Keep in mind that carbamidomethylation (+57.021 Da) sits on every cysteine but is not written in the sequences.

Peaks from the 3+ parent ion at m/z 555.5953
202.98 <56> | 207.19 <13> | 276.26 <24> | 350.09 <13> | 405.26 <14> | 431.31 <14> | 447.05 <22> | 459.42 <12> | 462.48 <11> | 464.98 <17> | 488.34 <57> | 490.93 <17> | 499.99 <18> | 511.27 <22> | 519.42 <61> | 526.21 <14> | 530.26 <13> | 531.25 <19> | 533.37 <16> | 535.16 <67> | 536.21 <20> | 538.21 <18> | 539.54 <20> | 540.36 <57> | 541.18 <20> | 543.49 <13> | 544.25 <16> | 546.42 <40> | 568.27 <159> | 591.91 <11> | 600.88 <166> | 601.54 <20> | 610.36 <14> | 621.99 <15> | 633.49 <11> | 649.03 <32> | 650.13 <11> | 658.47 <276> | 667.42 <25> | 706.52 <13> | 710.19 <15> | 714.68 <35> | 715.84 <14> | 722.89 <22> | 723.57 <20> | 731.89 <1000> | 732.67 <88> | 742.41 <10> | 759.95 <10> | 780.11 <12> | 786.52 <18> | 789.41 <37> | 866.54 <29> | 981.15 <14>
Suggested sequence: SDFDYNHLVYETR(+6), probability 99%
PTMs: a heavy SILAC label on R13; Formula: C68[13C]6H103N19O25; Calculated mass: 1663.7574 Da; Precursor mass error: +4.0 ppm; Bond coverage: 6 of 12; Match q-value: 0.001; Protein: Elongator complex protein 1 (IKI3, Q06706); Measured neutral mass: 1663.764 Da; Residues whose order the peaks leave open: N6-V9, Y10-R13
Ions assigned:
202.98 <56> <b2+> | 207.19 <13> <?> | 276.26 <24> <?> | 350.09 <13> <?> | 405.26 <14> <?> | 431.31 <14> <?> | 447.05 <22> <b4-H2O+> | 459.42 <12> <?> | 462.48 <11> <?> | 464.98 <17> <?> | 488.34 <57> <?> | 490.93 <17> <?> | 499.99 <18> <?> | 511.27 <22> <?> | 519.42 <61> <y8++> | 526.21 <14> <?> | 530.26 <13> <?> | 531.25 <19> <?> | 533.37 <16> <?> | 535.16 <67> <?> | 536.21 <20> <?> | 538.21 <18> <?> | 539.54 <20> <?> | 540.36 <57> <?> | 541.18 <20> <?> | 543.49 <13> <?> | 544.25 <16> <?> | 546.42 <40> <b9++> | 568.27 <159> <?> | 591.91 <11> <?> | 600.88 <166> <y9++> | 601.54 <20> <?> | 610.36 <14> <?> | 621.99 <15> <?> | 633.49 <11> <?> | 649.03 <32> <?> | 650.13 <11> <?> | 658.47 <276> <y10++> | 667.42 <25> <?> | 706.52 <13> <?> | 710.19 <15> <?> | 714.68 <35> <?> | 715.84 <14> <?> | 722.89 <22> <y11-H2O++> | 723.57 <20> <?> | 731.89 <1000> <y11++> | 732.67 <88> <?> | 742.41 <10> <?> | 759.95 <10> <?> | 780.11 <12> <?> | 786.52 <18> <?> | 789.41 <37> <y12++> | 866.54 <29> <?> | 981.15 <14> <?>

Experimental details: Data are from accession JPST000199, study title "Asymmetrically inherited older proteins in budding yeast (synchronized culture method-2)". The specimen is from Saccharomyces cerevisiae. Virgin G1 cells cell-surface biotinylated, one synchronized cycle with stable-isotope amino acid labelling of new proteins; mothers and daughters separated; proteins fractionated (24 fractions) and analysed by LC-MS/MS on LTQ Orbitrap. Sample conditions: run type: fraction series; material: mother cells; time: one synchronized cell cycle from virgin G1 cells; fraction: 3. Protease: trypsin. Data acquired on LTQ Orbitrap. The fragment scans are low resolution (about ±0.5 m/z).